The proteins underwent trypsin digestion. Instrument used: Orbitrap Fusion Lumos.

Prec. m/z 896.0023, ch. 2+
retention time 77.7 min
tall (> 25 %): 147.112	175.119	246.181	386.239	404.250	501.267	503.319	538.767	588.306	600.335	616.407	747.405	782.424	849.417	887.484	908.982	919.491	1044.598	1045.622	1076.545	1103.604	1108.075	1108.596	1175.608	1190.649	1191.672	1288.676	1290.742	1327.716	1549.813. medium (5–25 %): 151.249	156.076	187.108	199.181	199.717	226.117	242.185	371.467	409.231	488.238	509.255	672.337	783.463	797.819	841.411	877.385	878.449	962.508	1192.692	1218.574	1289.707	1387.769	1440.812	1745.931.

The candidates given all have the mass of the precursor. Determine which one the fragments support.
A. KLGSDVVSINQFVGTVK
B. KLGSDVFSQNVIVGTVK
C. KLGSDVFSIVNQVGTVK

KLGSDVFSQNVIVGTVK, candidate B.

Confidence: 99%
Annotation: y1 = 147.11, b2 = 242.19, y2 = 246.18, b4 = 386.24, y4 = 404.25, b5 = 501.27, y5 = 503.32, b10^2 = 538.77, b11^2 = 588.31, b6 = 600.34, y6 = 616.41, b7 = 747.41, p-17^2 = 887.48, b9 = 962.51, y10 = 1044.60, b10 = 1076.55, b11 = 1175.61, y11 = 1191.67, b12 = 1288.68, y12 = 1290.74, b13 = 1387.77, y15 = 1549.81